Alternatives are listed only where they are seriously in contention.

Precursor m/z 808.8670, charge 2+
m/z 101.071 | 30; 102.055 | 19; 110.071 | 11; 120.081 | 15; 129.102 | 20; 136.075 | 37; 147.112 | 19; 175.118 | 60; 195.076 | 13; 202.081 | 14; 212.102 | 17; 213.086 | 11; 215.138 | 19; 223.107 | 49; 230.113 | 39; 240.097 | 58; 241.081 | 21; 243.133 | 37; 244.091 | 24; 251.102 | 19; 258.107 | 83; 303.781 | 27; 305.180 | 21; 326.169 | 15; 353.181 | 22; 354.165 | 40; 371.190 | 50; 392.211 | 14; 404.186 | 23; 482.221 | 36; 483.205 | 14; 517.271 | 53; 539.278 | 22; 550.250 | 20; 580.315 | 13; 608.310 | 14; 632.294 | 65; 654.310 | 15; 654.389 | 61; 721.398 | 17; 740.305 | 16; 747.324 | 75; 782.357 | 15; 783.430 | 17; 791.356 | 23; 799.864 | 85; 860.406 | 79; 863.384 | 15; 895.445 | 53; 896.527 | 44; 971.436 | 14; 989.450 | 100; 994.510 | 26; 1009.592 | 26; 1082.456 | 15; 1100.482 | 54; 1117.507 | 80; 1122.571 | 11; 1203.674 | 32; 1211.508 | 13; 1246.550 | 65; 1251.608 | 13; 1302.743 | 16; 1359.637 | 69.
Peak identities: 175.118 y1, 404.186 y3, 517.271 y4, 632.294 y5, 747.324 y6, 860.406 y7, 989.450 y8, 1117.507 y9, 1246.550 y10, 1359.637 y11, 258.107 b2, 371.190 b3, 971.436 y8-H2O, 550.250 y9-H2O(2+), 240.097 b2-H2O, 241.081 b2-NH3, 353.181 b3-H2O, 354.165 b3-NH3, 482.221 b4-H2O, 483.205 b4-NH3, 740.305 b6-NH3, 1082.456 b9-H2O, 101.071 a1, 230.113 a2, 799.864 p-H2O(2+), 215.138 int EL-CO, 243.133 int EL, 102.055 imm. E
Suggested sequence: QELEQELDDLNDR
Estimated confidence: fairly confident, 90%
Formula: C65H105N19O29 | Monoisotopic mass: 1615.7326 Da | Error: -8.1 ppm | Matched intensity: 61% | Bond coverage: 10 of 12 | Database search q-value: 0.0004 | Protein: Myosin heavy chain, striated muscle-like isoform X1 (LOC116299520, A0A6P8IE54) | Residues: 1127-1139 | Precursor neutral mass: 1615.719 Da | Order not shown by the fragments: Q1-E2, N11-D12

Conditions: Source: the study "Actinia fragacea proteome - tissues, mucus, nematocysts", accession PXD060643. The material is from Actinia fragacea. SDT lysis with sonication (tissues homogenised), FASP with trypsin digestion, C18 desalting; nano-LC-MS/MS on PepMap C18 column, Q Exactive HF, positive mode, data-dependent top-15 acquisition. Peptides were generated by digestion with trypsin. Instrument: Q Exactive HF (fragmentation by HCD).